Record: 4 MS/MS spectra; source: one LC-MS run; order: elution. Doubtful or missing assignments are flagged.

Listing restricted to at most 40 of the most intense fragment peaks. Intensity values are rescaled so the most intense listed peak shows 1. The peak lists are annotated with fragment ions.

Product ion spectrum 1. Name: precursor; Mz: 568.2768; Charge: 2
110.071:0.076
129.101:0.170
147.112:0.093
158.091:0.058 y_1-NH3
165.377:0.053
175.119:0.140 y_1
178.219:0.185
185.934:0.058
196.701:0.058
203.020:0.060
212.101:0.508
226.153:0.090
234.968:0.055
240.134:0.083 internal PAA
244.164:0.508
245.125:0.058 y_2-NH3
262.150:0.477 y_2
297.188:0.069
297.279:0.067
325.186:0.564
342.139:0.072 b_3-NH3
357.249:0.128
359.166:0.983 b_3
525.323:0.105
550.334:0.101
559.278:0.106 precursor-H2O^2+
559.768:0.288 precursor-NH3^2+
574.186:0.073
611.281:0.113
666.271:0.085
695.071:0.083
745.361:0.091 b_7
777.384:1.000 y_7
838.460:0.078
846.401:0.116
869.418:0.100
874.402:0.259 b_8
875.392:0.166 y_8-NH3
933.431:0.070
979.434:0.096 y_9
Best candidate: RSDPAAFESR
ID confidence: secure
Also possible: nothing close
Mods: none
Elemental formula: C47H74N16O17
Intensity explained: 51%
Organism: Homo sapiens

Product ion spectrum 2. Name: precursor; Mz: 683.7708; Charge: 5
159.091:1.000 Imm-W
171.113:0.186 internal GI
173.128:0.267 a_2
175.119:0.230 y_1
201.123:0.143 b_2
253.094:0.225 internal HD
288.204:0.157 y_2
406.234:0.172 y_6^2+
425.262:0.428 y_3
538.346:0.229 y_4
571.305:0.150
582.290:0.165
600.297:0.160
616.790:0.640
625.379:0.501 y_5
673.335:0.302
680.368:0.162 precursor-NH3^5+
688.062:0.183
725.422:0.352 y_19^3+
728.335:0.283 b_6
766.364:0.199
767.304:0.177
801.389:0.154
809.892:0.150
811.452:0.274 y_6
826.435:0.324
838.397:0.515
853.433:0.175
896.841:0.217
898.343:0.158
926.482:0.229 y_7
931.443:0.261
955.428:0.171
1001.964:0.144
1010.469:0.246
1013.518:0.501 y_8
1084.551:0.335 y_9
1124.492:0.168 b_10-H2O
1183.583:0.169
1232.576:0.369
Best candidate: LSFQHDPETSVLVLRKPGINVASDWSIHLR
ID confidence: probable
Also possible: nothing close
Mods: none
Elemental formula: C154H244N44O44
Intensity explained: 54%
Organism: Homo sapiens

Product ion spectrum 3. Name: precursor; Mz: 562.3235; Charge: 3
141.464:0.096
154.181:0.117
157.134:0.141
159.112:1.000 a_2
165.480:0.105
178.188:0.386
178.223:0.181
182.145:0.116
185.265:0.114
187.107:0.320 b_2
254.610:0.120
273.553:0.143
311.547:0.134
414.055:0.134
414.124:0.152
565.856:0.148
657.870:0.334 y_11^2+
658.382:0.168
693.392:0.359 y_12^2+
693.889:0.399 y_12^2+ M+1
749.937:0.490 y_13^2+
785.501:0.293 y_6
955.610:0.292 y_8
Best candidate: SVLAETEGILQKLQR
ID confidence: probable
Also possible: nothing close
Mods: none
Elemental formula: C73H129N21O24
Intensity explained: 61%
Organism: Homo sapiens

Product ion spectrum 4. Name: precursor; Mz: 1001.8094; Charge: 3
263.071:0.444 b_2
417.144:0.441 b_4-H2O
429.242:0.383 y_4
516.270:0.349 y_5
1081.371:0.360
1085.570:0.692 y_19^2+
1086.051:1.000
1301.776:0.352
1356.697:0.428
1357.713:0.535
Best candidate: M(+15.99)DATANDVPSPYEVRGFPTIYFSPANK
ID confidence: uncertain
Also possible: nothing close

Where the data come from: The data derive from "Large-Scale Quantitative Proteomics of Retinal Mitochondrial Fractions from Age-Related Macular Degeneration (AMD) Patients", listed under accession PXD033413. Sample species: Homo sapiens. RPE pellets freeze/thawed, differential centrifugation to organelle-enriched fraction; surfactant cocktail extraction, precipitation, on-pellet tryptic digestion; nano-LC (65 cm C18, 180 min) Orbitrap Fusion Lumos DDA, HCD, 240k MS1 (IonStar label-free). The sample: material: retinal pigment epithelium, organelle-enriched fraction; clinical group: no AMD (Minnesota Grading System stage 1). Protease for the digest: trypsin. The instrument was Orbitrap Fusion Lumos.